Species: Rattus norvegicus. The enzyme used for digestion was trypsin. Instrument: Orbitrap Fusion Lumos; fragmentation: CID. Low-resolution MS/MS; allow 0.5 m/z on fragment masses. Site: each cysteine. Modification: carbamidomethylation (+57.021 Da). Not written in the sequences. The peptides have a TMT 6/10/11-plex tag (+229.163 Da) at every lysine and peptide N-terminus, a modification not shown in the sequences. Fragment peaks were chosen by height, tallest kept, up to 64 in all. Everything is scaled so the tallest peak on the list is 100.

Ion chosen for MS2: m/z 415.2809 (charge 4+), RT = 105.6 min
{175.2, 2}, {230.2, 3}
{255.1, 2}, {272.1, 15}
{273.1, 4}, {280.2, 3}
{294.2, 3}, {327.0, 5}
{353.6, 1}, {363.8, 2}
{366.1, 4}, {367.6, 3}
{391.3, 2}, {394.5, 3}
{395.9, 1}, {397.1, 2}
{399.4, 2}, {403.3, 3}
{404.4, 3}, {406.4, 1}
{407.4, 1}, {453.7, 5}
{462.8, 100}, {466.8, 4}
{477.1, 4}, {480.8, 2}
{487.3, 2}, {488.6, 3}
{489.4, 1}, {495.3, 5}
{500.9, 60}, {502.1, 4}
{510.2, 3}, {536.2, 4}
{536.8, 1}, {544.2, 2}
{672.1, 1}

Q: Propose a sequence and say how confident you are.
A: KFVVPKPR (confidence 90%)

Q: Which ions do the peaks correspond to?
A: 462.8 -> y6++, 272.1 -> y2, 466.8 -> b4++, 294.2 -> b1++, 363.8 -> y4++

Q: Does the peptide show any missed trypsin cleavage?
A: Yes, 1; the enzyme did not cut after K1.

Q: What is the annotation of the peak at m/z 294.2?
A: m/z 294.2 represents b1++, namely the first residue (K), charge 2+.